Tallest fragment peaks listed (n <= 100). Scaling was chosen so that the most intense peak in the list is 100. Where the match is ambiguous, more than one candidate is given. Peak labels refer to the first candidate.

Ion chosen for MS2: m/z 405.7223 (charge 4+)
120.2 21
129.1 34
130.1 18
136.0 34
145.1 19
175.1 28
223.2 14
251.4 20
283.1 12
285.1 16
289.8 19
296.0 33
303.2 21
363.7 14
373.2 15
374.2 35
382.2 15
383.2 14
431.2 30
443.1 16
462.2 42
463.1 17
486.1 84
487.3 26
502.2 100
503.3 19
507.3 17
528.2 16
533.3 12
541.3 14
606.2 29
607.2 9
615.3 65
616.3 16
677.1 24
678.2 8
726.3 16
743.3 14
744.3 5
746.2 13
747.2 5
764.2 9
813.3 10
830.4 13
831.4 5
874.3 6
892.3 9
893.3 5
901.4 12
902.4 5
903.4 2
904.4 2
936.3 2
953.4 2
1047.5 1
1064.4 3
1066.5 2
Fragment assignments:
303.2	y2
431.2	y3
502.2	y4
615.3	y5
743.3	y6
830.4	y7
901.4	y8
1064.4	y9
606.2	y10++
129.1	y1-H2O
285.1	y2-H2O
726.3	y6-NH3
528.2	a5
120.2	immonium F
136.0	immonium Y
616.3	y5 isotope
744.3	y6 isotope
831.4	y7 isotope
902.4	y8 isotope
Top hit: ITGHFYASQLAQRK [almost certain, 99%]
Modified residues: none; Monoisotopic mass: 1618.8580 Da; Precursor mass error: +1.3 ppm; Explained intensity: 43%; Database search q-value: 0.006; Precursor neutral mass: 1618.860 Da

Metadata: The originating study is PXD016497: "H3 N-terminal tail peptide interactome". Sample species: Xenopus laevis. Recorded for this sample: material: egg extract; extract: biotinylated H3.3 N-terminal tail peptide pull-down, streptavidin beads. The peptides come from proteins digested with trypsin. MS/MS on Orbitrap Fusion, fragmentation by HCD. Fragment m/z values are accurate only to about 0.5.